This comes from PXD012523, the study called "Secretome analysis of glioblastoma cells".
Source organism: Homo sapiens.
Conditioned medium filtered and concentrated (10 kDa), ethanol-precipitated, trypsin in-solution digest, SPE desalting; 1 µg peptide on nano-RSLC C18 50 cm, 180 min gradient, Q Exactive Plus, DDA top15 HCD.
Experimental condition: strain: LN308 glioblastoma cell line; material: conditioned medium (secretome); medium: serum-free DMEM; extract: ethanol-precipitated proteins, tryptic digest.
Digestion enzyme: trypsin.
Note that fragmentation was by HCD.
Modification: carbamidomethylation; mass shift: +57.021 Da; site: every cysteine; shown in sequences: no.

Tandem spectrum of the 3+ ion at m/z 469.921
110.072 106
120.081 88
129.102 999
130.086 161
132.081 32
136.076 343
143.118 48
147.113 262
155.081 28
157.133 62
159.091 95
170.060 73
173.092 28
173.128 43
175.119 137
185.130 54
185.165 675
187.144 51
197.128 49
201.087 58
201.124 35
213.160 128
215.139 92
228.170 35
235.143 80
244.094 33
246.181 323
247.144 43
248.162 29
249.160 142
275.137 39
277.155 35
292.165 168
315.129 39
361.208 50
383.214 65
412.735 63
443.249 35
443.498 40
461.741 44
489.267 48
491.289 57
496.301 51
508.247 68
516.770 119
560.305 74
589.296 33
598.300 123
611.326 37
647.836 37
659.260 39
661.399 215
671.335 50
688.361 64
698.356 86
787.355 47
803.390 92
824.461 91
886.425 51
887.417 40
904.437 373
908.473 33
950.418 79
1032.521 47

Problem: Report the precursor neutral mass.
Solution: In daltons, 1406.741, from (m/z − 1.00728) × 3.

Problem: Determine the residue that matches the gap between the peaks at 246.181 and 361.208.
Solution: The difference is 115.027, which corresponds to aspartate (D), residue mass 115.027.

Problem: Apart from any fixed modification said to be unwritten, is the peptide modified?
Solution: No modification to report.

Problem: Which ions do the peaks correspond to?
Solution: y1-H2O at 129.102; y1-NH3 at 130.086; imm Y at 136.076; y1 at 147.113; a2 at 185.165; b2 at 213.160; y2-H2O at 228.170; internal DQ at 244.094; y2 at 246.181; internal YK at 292.165; internal DQA at 315.129; y3 at 361.208; y4 at 489.267; y9 2+ at 516.770; y5 at 560.305; y10-H2O 2+ at 589.296; y10 2+ at 598.300; y11 2+ at 647.836; y6-NH3 at 671.335; y6 at 688.361; y7 at 803.390; y8-H2O at 886.425; y8-NH3 at 887.417; y8 at 904.437

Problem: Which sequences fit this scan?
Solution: LVYKTDQAQDVK (very high)